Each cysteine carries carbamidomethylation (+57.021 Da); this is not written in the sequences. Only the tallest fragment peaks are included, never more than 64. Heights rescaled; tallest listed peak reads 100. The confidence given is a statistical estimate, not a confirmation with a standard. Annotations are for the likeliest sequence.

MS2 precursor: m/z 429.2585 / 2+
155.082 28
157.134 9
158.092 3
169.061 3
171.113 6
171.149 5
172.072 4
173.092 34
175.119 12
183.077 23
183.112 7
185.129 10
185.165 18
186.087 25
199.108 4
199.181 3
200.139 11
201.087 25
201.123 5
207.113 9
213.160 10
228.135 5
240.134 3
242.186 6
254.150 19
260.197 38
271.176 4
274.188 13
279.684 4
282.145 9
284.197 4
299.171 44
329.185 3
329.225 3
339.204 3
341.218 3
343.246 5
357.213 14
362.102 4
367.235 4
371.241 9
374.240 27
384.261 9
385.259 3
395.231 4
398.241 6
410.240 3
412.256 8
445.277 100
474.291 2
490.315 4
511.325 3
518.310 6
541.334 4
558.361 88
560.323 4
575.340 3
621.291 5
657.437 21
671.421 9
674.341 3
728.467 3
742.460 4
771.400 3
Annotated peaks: 260.197 y2 +LK, 374.240 y3 +N, 445.277 y4 +A, 558.361 y5 +L, 279.684 y5^2, 728.467 y7 +AV, 201.087 b2 +EA, 242.186 y2-18, 357.213 y3-17, 541.334 y5-17, 183.077 b2-18, 282.145 b3-18, 395.231 b4-18, 173.092 a2, 157.134 internal LA-28, 158.092 internal AN-28, 171.113 internal AV, 185.129 internal LA, 185.165 internal VL-28, 186.087 internal AN, 200.139 internal NL-28, 213.160 internal VL, 228.135 internal NL, 284.197 internal AVL, 299.171 internal LAN, 398.241 internal VLAN, 412.256 internal LANL
Best hit: EAVLANLK - firm, 99%
Calculated monoisotopic mass: 856.5018 Da
Precursor mass error: +0.7 ppm
Intensity explained: 70%
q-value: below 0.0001
Source protein: Iron-sulfur cluster carrier protein (SPO1803, Q5LSG5)
Observed mass: 856.502 Da
Residues whose order the peaks leave open: L7-K8

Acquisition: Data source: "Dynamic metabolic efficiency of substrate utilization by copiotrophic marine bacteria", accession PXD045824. Species listed for the study: Alteromonas macleodii and Ruegeria pomeroyi DSS-3. Experimental condition: strain: DSS-3; material: cells; medium: glucose + acetate. Proteins were proteolysed with trypsin. The instrument was Orbitrap Fusion.